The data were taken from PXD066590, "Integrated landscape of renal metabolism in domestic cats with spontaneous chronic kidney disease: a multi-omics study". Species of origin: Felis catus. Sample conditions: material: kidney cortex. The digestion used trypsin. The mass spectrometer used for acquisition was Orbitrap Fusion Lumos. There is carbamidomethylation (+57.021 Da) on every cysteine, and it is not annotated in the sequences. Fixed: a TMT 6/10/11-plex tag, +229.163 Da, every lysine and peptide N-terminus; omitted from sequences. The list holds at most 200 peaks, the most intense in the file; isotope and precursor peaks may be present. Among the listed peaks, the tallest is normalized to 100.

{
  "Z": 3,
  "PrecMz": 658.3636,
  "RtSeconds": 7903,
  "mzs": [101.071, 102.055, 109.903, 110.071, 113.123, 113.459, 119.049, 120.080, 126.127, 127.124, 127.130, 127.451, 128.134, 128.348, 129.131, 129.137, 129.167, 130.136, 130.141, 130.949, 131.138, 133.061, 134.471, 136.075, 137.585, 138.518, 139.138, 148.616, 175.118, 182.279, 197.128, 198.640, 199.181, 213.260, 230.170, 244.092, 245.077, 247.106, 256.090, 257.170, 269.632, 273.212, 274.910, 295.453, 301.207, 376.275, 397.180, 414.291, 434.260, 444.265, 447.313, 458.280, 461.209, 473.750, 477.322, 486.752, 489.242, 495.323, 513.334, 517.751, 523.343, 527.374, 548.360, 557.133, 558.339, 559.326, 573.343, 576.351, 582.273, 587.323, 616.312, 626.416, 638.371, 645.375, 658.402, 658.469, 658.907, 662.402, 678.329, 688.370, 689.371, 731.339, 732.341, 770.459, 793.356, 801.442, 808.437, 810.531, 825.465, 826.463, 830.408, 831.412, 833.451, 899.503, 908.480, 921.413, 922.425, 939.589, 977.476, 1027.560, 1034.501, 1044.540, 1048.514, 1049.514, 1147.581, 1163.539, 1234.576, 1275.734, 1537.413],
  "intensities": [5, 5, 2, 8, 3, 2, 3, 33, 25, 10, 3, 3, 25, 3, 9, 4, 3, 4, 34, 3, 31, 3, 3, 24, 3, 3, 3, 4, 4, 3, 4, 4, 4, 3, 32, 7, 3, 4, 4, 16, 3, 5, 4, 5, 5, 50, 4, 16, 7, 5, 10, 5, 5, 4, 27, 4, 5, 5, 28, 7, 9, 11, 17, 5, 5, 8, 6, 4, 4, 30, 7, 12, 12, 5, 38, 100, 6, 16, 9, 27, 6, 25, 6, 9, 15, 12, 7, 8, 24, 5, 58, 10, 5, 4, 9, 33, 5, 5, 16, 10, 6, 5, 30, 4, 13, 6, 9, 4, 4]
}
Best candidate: GFEDDQIEALLHK
Probability: 99%
Mods: only the fixed ones | Formula: C83[13C]8H143N19[15N]2O27 | Calculated monoisotopic mass: 1972.0671 Da | Explained intensity: 35% | From protein: Pitrilysin metalloproteinase 1 (PITRM1, A0ABI7Z466) | Organism: Felis catus | Precursor neutral mass: 1972.069 Da | Stretches of unproven order: G1-F2, E3-D4
Peak assignments:
- y1 +K, 376.275
- y2 +H, 513.334
- y2^2+, 257.170
- y3 +L, 626.416
- y5 +AL, 810.531
- y6 +E, 939.589
- b2 +GF, 434.260
- b4 +ED, 678.329
- b5 +D, 793.356
- b6 +Q, 921.413
- b7 +I, 1034.501
- b8 +E, 1163.539
- b9 +A, 1234.576
- y2-H2O, 495.323
- imm. Q, 101.071
- imm. E, 102.055
- imm. H, 110.071
- imm. F, 120.080
- intact tag, 230.170
- tag reporter, 126.127
- tag reporter, 127.124
- tag reporter, 127.130
- tag reporter, 128.134
- tag reporter, 129.131
- tag reporter, 129.137
- tag reporter, 130.136
- tag reporter, 130.141
- tag reporter, 131.138
Apparently also in the isolation window: TLEDLQDEYDFK, 3+, precursor 658.68. Ions: y2 523.343, b3 573.343, y3 638.371, b4 688.370, b7 1044.540